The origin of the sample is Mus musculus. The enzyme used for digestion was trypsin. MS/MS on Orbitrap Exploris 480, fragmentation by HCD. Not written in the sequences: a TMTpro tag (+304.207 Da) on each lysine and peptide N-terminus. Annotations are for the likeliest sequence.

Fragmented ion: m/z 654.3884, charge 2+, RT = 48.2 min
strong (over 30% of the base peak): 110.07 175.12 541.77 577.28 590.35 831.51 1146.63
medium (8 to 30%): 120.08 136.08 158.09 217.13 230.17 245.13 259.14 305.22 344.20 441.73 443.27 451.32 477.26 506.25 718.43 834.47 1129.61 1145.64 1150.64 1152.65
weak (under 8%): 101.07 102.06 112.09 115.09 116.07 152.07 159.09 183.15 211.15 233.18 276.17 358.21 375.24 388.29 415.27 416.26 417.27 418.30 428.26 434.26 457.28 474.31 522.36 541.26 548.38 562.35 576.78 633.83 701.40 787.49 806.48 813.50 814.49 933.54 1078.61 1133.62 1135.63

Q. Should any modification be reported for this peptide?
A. Modifications to report: none.

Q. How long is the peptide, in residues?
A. Residue count: 9.

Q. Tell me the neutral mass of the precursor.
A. Computed: 1306.762 Da. Method: (m/z − 1.00728) × 2.

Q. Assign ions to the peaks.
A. 112.09 immonium R-NH3, 120.08 immonium F, 158.09 y1-NH3, 175.12 y1, 259.14 y2-NH3, 276.17 y2, 305.22 intact tag, 344.20 int. PFV, 358.21 y3-NH3, 375.24 y3, 416.26 y7^2+, 443.27 int. PFVV, 457.28 y4-NH3, 474.31 y4, 477.26 b2, 562.35 a3, 590.35 b3, 701.40 y6-NH3, 718.43 y6, 806.48 a5, 813.50 y7-H2O, 814.49 y7-NH3, 831.51 y7, 834.47 b5, 933.54 b6

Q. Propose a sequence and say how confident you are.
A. GDLPFVVTR
Probability correct: 0.99